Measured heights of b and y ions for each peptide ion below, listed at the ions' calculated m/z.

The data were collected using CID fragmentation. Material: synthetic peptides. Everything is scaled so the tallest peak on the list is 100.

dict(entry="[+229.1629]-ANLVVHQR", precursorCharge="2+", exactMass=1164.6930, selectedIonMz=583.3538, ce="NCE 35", mz=[175.119, 301.207, 303.178, 415.250, 432.269, 433.254, 440.236, 496.298, 528.334, 539.305, 627.403, 638.373, 726.471, 751.457, 863.530, 865.500, 991.589], intensity=[13, 16, 8, 22, 28, 1, 32, 44, 36, 26, 67, 27, 100, 17, 34, 41, 32], ann=["y1", "b1", "y2", "b2", "b6 2+", "y7 2+", "y3", "b7 2+", "b3", "y4", "b4", "y5", "b5", "y6", "b6", "y7", "b7"])

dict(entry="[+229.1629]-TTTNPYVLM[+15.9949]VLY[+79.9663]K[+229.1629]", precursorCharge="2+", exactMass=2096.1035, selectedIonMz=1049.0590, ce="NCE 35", mz=[331.218, 376.276, 432.266, 533.313, 546.292, 595.827, 619.305, 647.356, 677.358, 725.885, 732.389, 744.409, 782.906, 831.458, 833.430, 883.954, 907.472, 978.493, 1006.541, 1091.577, 1119.625, 1190.646, 1266.660, 1353.709, 1365.729, 1450.762, 1478.813, 1564.805, 1665.852, 1721.842, 1766.900], intensity=[7, 41, 7, 18, 2, 1, 47, 99, 4, 6, 46, 11, 3, 39, 6, 17, 42, 63, 100, 48, 51, 19, 24, 9, 24, 71, 20, 9, 7, 14, 14], ann=["b1", "y1", "b2", "b3", "y6 2+", "y7 2+", "y2", "b4", "y8 2+", "y9 2+", "y3", "b5", "y10 2+", "y4", "y11 2+", "y12 2+", "b6", "y5", "b7", "y6", "b8", "y7", "b9", "y8", "b10", "y9", "b11", "y10", "y11", "b12", "y12"])

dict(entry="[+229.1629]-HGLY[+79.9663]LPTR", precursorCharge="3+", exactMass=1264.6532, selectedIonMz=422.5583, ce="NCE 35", mz=[175.119, 184.118, 187.113, 212.629, 243.655, 269.171, 276.167, 367.229, 373.219, 390.686, 447.228, 450.223, 486.303, 495.754, 537.335, 729.333, 780.364, 893.448], intensity=[4, 4, 4, 3, 2, 7, 3, 18, 67, 100, 8, 6, 23, 2, 14, 32, 9, 4], ann=["y1", "b1 2+", "y3 2+", "b2 2+", "y4 2+", "b3 2+", "y2", "b1", "y3", "b4 2+", "b5 2+", "y7 2+", "y4", "b6 2+", "b3", "y5", "b4", "b5"])

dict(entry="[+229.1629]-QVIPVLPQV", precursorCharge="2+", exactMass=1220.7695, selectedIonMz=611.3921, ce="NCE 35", mz=[343.198, 456.282, 457.297, 570.381, 652.403, 765.487, 766.502, 879.586], intensity=[75, 9, 2, 20, 19, 1, 10, 100], ann=["y3", "y4", "b2", "b3", "y6", "y7", "b5", "b6"])

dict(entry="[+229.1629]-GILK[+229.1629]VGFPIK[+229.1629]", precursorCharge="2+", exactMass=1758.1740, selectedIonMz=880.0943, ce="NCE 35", mz=[287.192, 376.276, 400.276, 485.347, 489.360, 513.360, 586.413, 587.392, 623.918, 635.918, 680.460, 692.460, 733.481, 737.002, 790.502, 870.618, 889.571, 969.686, 1026.708, 1173.776, 1246.829, 1270.829, 1359.913, 1383.913, 1472.997], intensity=[6, 48, 11, 4, 3, 16, 100, 32, 9, 2, 16, 19, 19, 12, 73, 45, 30, 57, 23, 81, 19, 2, 16, 32, 1], ann=["b1", "y1", "b2", "b5 2+", "y2", "b3", "y3", "b7 2+", "y7 2+", "b8 2+", "y8 2+", "b9 2+", "y4", "y9 2+", "y5", "b4", "y6", "b5", "b6", "b7", "y7", "b8", "y8", "b9", "y9"])

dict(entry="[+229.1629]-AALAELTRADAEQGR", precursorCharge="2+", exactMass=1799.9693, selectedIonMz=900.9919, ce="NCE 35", mz=[301.207, 360.199, 372.244, 485.328, 489.242, 528.324, 556.366, 558.791, 560.279, 621.356, 656.875, 658.831, 675.306, 685.408, 715.373, 721.396, 746.343, 750.892, 785.425, 798.492, 813.936, 1003.492, 1055.641, 1116.576, 1126.678, 1241.705, 1312.742, 1316.655, 1441.785, 1569.843, 1626.865], intensity=[4, 16, 9, 10, 1, 2, 10, 2, 82, 14, 3, 2, 4, 20, 2, 8, 9, 2, 8, 9, 20, 1, 8, 8, 3, 100, 2, 1, 18, 1, 7], ann=["b1", "y3", "b2", "b3", "y4", "b8 2+", "b4", "y10 2+", "y5", "b10 2+", "b11 2+", "y12 2+", "y6", "b5", "y13 2+", "b12 2+", "y7", "y14 2+", "b13 2+", "b6", "b14 2+", "y9", "b8", "y10", "b9", "b10", "b11", "y12", "b12", "b13", "b14"])

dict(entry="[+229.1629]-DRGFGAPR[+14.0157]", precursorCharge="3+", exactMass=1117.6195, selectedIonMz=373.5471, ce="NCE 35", mz=[143.597, 179.116, 189.135, 207.627, 251.153, 279.664, 281.161, 286.187, 309.672, 345.197, 353.198, 357.224, 381.708, 387.722, 414.246, 417.227, 465.753, 501.298, 558.320, 561.314, 618.336, 833.447], intensity=[3, 11, 40, 3, 35, 12, 7, 40, 36, 87, 26, 44, 11, 80, 100, 87, 21, 4, 1, 14, 24, 3], ann=["y2 2+", "y3 2+", "y1", "y4 2+", "b2 2+", "b3 2+", "y5 2+", "y2", "y6 2+", "b1", "b4 2+", "y3", "b5 2+", "y7 2+", "y4", "b6 2+", "b7 2+", "b2", "b3", "y5", "y6", "b6"])

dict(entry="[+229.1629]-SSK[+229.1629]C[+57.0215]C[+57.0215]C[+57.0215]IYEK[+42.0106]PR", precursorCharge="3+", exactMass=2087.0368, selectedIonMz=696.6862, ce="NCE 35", mz=[272.172, 317.202, 367.695, 381.250, 404.234, 424.237, 442.277, 461.265, 541.280, 571.320, 621.296, 664.283, 677.838, 734.383, 759.369, 761.492, 823.891, 842.912, 847.467, 886.428, 908.943, 921.523, 957.470, 1007.498, 1167.529, 1327.559, 1354.668], intensity=[7, 3, 3, 5, 2, 1, 38, 7, 11, 11, 27, 38, 44, 30, 39, 2, 100, 11, 14, 29, 60, 7, 22, 9, 6, 5, 1], ann=["y2", "b1", "y5 2+", "b3 2+", "b2", "y6 2+", "y3", "b4 2+", "b5 2+", "y4", "b6 2+", "y9 2+", "b7 2+", "y5", "b8 2+", "b3", "b9 2+", "y10 2+", "y6", "y11 2+", "b10 2+", "b4", "b11 2+", "y7", "y8", "y9", "b7"])

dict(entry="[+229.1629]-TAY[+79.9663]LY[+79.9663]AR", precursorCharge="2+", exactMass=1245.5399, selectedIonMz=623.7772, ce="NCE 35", mz=[175.119, 246.156, 331.218, 402.255, 458.672, 489.186, 602.270, 645.285, 758.369, 845.299, 916.337, 1001.398, 1072.436], intensity=[6, 18, 23, 28, 2, 13, 100, 15, 21, 41, 45, 29, 40], ann=["y1", "y2", "b1", "b2", "y6 2+", "y3", "y4", "b3", "b4", "y5", "y6", "b5", "b6"])

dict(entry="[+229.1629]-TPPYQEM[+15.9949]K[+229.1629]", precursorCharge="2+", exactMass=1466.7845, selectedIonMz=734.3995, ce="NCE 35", mz=[331.218, 376.276, 472.241, 520.768, 523.311, 569.294, 652.354, 688.387, 780.412, 816.445, 943.476, 945.488, 1040.528, 1092.523, 1137.581], intensity=[34, 5, 1, 5, 6, 100, 5, 7, 3, 3, 2, 9, 5, 2, 65], ann=["b1", "y1", "y5 2+", "y6 2+", "y2", "y7 2+", "y3", "b4", "y4", "b5", "y5", "b6", "y6", "b7", "y7"])

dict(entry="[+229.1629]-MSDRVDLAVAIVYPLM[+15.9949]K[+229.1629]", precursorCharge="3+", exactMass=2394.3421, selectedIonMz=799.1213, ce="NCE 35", mz=[360.189, 367.228, 376.276, 448.759, 467.237, 498.293, 523.311, 554.836, 559.297, 563.270, 590.354, 608.831, 636.395, 639.888, 644.350, 675.407, 700.892, 719.371, 731.949, 733.448, 750.426, 789.462, 818.439, 831.958, 838.997, 880.484, 896.511, 917.047, 933.466, 937.026, 974.561, 995.580, 1010.544, 1108.664, 1117.587, 1179.701, 1216.656, 1287.693, 1349.806, 1400.777, 1462.891, 1499.845, 1662.909], intensity=[1, 16, 9, 14, 14, 1, 9, 2, 5, 5, 1, 14, 7, 3, 36, 2, 98, 3, 3, 84, 91, 3, 8, 100, 1, 4, 34, 4, 2, 7, 1, 14, 4, 4, 1, 3, 2, 2, 1, 3, 2, 8, 4], ann=["b4 2+", "y4 2+", "y1", "y5 2+", "b6 2+", "y6 2+", "y2", "y7 2+", "b8 2+", "b3", "y8 2+", "b9 2+", "y3", "y9 2+", "b10 2+", "y10 2+", "b11 2+", "b4", "y11 2+", "y4", "b12 2+", "y12 2+", "b5", "b13 2+", "y13 2+", "b14 2+", "y5", "y14 2+", "b6", "b15 2+", "y15 2+", "y6", "b16 2+", "y7", "b8", "y8", "b9", "b10", "y10", "b11", "y11", "b12", "b13"])

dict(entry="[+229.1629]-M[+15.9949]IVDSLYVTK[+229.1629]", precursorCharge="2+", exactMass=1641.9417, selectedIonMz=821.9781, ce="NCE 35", mz=[376.276, 377.206, 426.773, 477.323, 490.290, 576.392, 577.337, 589.358, 704.385, 739.455, 852.539, 904.501, 939.571, 1054.598, 1067.564, 1153.667, 1166.633, 1266.751, 1267.681], intensity=[16, 9, 9, 29, 6, 21, 4, 7, 34, 30, 10, 9, 100, 25, 10, 23, 11, 15, 12], ann=["y1", "b1", "y5 2+", "y2", "b2", "y3", "y8 2+", "b3", "b4", "y4", "y5", "b6", "y6", "y7", "b7", "y8", "b8", "y9", "b9"])

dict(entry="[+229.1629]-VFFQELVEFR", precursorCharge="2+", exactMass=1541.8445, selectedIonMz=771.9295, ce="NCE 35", mz=[322.187, 329.239, 451.230, 476.307, 550.298, 607.814, 623.375, 663.382, 751.434, 792.425, 880.477, 920.484, 993.561, 1067.552, 1092.629, 1214.620, 1221.672, 1368.740], intensity=[75, 38, 5, 19, 4, 4, 14, 56, 18, 15, 51, 16, 32, 34, 37, 85, 100, 10], ann=["y2", "b1", "y3", "b2", "y4", "y9 2+", "b3", "y5", "b4", "y6", "b5", "y7", "b6", "y8", "b7", "y9", "b8", "b9"])

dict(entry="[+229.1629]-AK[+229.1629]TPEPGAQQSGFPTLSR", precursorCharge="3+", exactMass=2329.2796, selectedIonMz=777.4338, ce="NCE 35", mz=[262.151, 301.207, 329.736, 375.235, 380.260, 428.786, 476.283, 493.308, 541.834, 570.345, 573.336, 605.863, 658.465, 669.893, 673.347, 720.404, 733.922, 759.513, 786.394, 805.949, 856.566, 864.457, 879.483, 978.533, 985.608, 992.516, 1015.547, 1035.075, 1078.591, 1120.575, 1139.682, 1191.612, 1210.720, 1248.633, 1338.778, 1345.686, 1571.781, 1672.829], intensity=[1, 3, 4, 2, 10, 2, 2, 100, 8, 18, 34, 30, 5, 47, 51, 13, 31, 12, 1, 18, 2, 35, 20, 3, 35, 20, 8, 1, 13, 8, 1, 4, 7, 3, 2, 31, 6, 1], ann=["y2", "b1", "b2 2+", "y3", "b3 2+", "b4 2+", "y4", "b5 2+", "b6 2+", "b7 2+", "y5", "b8 2+", "b2", "b9 2+", "y13 2+", "y6", "b10 2+", "b3", "y15 2+", "b12 2+", "b4", "y8", "b13 2+", "b15 2+", "b5", "y9", "y17 2+", "b16 2+", "b17 2+", "y10", "b7", "y11", "b8", "y12", "b9", "y13", "y15", "y16"])